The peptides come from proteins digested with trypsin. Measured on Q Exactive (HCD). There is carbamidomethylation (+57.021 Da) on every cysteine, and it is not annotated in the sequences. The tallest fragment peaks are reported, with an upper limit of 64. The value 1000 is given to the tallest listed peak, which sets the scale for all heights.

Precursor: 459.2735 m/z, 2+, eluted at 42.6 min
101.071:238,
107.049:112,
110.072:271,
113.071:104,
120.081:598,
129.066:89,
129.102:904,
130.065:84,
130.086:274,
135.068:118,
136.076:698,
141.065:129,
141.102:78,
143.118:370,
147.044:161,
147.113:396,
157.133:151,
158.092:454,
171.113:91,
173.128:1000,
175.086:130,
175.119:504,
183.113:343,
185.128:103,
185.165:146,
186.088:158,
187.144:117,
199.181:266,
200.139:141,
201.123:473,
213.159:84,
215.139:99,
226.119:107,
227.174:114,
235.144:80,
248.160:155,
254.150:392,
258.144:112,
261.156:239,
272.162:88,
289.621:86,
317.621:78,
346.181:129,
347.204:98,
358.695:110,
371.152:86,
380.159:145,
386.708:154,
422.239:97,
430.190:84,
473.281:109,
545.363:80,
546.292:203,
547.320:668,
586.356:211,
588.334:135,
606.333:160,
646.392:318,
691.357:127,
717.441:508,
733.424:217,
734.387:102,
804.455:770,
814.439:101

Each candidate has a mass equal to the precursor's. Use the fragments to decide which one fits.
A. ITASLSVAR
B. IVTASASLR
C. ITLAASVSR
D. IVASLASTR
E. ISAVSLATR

The peptide is ISAVSLATR (E).

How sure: near certain
Labelled peaks: 158.092: y1-NH3; 173.128: a2; 175.119: y1; 183.113: b2-H2O; 201.123: b2; 254.150: b3-H2O; 258.144: internal-SAV; 272.162: b3; 347.204: y3; 547.320: y5; 646.392: y6; 804.455: y8